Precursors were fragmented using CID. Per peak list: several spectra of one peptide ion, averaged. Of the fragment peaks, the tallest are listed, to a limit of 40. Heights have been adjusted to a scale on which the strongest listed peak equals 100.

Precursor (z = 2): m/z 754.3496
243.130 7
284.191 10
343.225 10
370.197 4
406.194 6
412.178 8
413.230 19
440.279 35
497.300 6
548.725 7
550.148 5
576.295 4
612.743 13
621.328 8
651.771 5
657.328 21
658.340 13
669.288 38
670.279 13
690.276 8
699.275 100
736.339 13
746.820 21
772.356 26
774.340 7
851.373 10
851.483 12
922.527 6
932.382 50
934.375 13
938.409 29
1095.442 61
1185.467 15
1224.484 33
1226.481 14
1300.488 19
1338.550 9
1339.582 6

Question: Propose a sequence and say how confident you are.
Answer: AVIEYC[Carbamidomethyl]DC[Carbamidomethyl]GPPVK
Certainty: 99%

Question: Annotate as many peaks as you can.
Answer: IE internal at 243.130, b3 at 284.191, y3 at 343.225, IEY internal at 406.194, b4 at 413.230, y4 at 440.279, y5 at 497.300, b5 at 576.295, y10^2 at 612.743, y6 at 657.328, y6 13C at 658.340, y11^2 at 669.288, y7 at 772.356, y8 at 932.382, y9 at 1095.442, y10 at 1224.484

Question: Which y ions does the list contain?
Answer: y3, y4, y5, y6, y7, y8, y9, y10 and y11.